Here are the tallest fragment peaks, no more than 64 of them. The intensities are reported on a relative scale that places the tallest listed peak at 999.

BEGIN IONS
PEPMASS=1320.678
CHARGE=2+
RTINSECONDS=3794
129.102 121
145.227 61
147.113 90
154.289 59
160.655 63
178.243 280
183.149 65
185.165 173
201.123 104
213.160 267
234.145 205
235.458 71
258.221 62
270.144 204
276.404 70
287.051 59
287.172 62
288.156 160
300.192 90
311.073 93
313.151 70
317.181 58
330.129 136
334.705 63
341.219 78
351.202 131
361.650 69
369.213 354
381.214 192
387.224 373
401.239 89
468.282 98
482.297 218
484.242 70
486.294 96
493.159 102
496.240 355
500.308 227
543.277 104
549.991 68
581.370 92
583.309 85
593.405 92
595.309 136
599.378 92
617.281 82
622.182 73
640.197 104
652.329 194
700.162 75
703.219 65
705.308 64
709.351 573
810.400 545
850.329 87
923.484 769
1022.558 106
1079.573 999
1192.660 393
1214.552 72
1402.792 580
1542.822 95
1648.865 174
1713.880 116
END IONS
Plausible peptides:
1. IVSSLVDDVM[Oxidation]MPIIGMLTGGVDFSK (confidence 45%)
2. IVSSLVDDVMM[Oxidation]PIIGMLTGGVDFSK (confidence 40%)
The site of the modification is ambiguous.
Protein: Large-conductance mechanosensitive channel (mscL, A0A3R8G6A7) | Position in protein: 32-56 | Neutral mass: 2639.341 Da
Peak identities (first sequence): y1-H2O = 129.10; y1 = 147.11; a2 = 185.17; internal-SL = 201.12; b2 = 213.16; y2 = 234.15; internal-SSL-H2O = 270.14; internal-SSL = 288.16; b3 = 300.19; internal-VDD = 330.13; b4-H2O = 369.21; y3 = 381.21; b4 = 387.22; b5-H2O = 482.30; y4 = 496.24; b5 = 500.31; b6-H2O = 581.37; y5 = 595.31; b6 = 599.38; y6 = 652.33; y7 = 709.35; y8 = 810.40; y9 = 923.48

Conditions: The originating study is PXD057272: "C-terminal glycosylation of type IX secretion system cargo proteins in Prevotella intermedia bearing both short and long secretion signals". The sample is from Prevotella intermedia ATCC 25611 = DSM 20706. Experimental condition: strain: ATCC 25611; medium: brain-heart infusion and tryptic soy broth with hemin, vitamin K and cysteine; time: 24 h growth. Cleaved with trypsin. Data were collected on Orbitrap Fusion Lumos.